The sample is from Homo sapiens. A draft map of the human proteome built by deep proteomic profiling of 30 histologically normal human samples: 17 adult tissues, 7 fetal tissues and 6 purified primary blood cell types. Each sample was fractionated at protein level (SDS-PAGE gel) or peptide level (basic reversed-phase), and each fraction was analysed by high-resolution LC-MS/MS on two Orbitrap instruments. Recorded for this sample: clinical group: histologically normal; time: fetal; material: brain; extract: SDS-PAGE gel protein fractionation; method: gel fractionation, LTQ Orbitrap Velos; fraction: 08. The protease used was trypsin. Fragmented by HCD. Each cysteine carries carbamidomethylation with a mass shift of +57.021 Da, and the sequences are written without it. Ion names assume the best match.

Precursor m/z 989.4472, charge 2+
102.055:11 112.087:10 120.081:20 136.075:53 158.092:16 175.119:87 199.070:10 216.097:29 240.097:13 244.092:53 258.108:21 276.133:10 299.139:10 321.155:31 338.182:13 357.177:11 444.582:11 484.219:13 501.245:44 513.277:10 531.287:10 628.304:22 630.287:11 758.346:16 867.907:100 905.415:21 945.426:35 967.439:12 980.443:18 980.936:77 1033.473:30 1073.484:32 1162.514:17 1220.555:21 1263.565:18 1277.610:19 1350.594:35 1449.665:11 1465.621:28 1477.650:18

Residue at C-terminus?
Arginine [R].

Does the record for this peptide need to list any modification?
No reportable modification.

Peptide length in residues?
Length: 15 residues.

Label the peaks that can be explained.
175.119  y(1)
338.182  y(2)
501.245  y(3)
630.287  y(4)
758.346  y(5)
905.415  y(6)
1033.473  y(7)
1162.514  y(8)
1263.565  y(9)
1350.594  y(10)
1465.621  y(11)
867.907  y(13) 2+
244.092  b(2)
357.177  b(3)
513.277  b(4)
628.304  b(5)
945.426  b(8)
1073.484  b(9)
1220.555  b(10)
1477.650  b(12)
158.092  y(1)-NH3
321.155  y(2)-NH3
484.219  y(3)-NH3
216.097  a(2)
1449.665  a(12)
980.443  precursor-H2O 2+
980.936  precursor-NH3 2+
240.097  EQ-H2O internal
258.108  EQ internal
276.133  QF internal
102.055  imm E
112.087  imm R-NH3
120.081  imm F
136.075  imm Y

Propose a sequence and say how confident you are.
NELRDSTEQFQEYYR
Confidence: very strong, 99%

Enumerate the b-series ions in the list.
b2, b3, b4, b5, b8, b9, b10 and b12.

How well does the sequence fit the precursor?
We calculate m/z 989.4505, so the error is -3.3 ppm.